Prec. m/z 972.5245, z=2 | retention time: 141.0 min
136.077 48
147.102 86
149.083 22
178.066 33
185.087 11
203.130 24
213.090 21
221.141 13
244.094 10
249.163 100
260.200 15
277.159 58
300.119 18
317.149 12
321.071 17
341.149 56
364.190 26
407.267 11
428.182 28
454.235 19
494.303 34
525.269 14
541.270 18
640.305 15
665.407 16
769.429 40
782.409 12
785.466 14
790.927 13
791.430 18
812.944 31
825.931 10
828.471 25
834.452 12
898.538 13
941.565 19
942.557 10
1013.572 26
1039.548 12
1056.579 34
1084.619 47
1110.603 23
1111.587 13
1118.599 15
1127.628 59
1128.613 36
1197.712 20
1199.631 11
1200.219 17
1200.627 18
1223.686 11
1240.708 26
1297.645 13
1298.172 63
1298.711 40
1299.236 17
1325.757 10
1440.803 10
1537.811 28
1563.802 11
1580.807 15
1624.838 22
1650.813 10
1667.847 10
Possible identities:
  YISPDQLADLYK[Carbamyl]SFIK - 0.90
PTMs: carbamylation on K12; Elemental formula: C91H138N20O27; Explained intensity: 46%; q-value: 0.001; Taxon: Homo sapiens; Order not shown by the fragments: Y1-I2, P4-Q6, I15-K16
What each peak is: 249.163 = a2, 1127.628 = y9, 277.159 = b2, 341.149 = int(PDQ), 136.077 = immonium Y, 494.303 = y4, 1056.579 = y8, 428.182 = int(SPDQ), 1240.708 = y10, 364.190 = b3, 828.471 = y6, 1110.603 = y9-NH3, 941.565 = y7, 454.235 = int(PDQL), 791.430 = y13²⁺ isotope, 665.407 = y5, 260.200 = y2, 640.305 = int(PDQLAD), 525.269 = int(PDQLA), 790.927 = y13²⁺, 782.409 = y13-NH3²⁺, 1039.548 = y8-NH3, 834.452 = y14²⁺, 1223.686 = y10-NH3, 407.267 = y3, 1563.802 = y13-NH3, 825.931 = y14-NH3²⁺

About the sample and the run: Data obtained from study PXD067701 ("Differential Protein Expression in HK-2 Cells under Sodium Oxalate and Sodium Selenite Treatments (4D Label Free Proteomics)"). Organism: Homo sapiens. Sample details: strain: HK-2; material: cells. The protein sample was treated with trypsin for digestion. Acquired on Q Exactive with HCD.